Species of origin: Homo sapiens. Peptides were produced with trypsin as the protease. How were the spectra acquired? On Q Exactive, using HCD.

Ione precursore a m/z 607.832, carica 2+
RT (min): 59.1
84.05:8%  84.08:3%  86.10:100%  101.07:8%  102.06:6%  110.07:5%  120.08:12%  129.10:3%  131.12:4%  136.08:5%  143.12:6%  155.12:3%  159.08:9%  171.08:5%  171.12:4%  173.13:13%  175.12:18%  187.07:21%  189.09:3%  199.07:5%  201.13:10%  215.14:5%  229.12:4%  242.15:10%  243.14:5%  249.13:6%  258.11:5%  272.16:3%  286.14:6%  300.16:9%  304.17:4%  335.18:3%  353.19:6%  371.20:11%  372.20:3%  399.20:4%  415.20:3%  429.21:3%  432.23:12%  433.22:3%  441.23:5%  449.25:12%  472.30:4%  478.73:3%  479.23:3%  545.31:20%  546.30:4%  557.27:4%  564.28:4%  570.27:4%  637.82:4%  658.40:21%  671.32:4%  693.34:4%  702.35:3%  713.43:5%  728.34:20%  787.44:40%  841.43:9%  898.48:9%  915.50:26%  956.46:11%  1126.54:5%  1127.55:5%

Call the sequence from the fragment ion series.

Precursor neutral mass is 1213.649 Da (m/z 607.832, charge state 2+).

The y series goes from the C-terminus, and its starting value is water plus a proton (19.018):
y1 175.12: +156.10 = R
y2 304.17: +129.05 = E
y3 432.23: +128.06 = Q
y4 545.31: +113.08 = L/I
y5 658.40: +113.09 = L/I
y6 787.44: +129.04 = E
y7 915.50: +128.06 = Q
The whole peptide (MH+) lies 299.16 above the last y ion, matching a gap, perhaps L/I + W

b series from the N-terminal end, starting value H+ (1.007):
b? 187.07: +186.06 = a gap, perhaps W, or A + D, or E + G
b? 300.16: +113.09 = L/I

Putting the steps together: {186.06}LQELLQER. This is not a full sequence. Any L could be I.

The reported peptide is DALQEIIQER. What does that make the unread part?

186.06 Da is DA, whose residues add up to 186.064.
The whole peptide comes to 1213.630 Da, against 1213.649 measured.

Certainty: 0.99
Matched peaks: 84.05 = E-H2O immonium; 86.10 = L/I immonium; 101.07 = Q immonium; 102.06 = E immonium; 159.08 = a2+; 175.12 = y1+; 187.07 = b2+; 242.15 = internal LQ; 258.11 = internal QE; 272.16 = a3+; 300.16 = b3+; 304.17 = y2+; 415.20 = y3-NH3+; 432.23 = y3+; 449.25 = y7-H2O++; 545.31 = y4+; 658.40 = y5+; 787.44 = y6+; 898.48 = y7-NH3+; 915.50 = y7+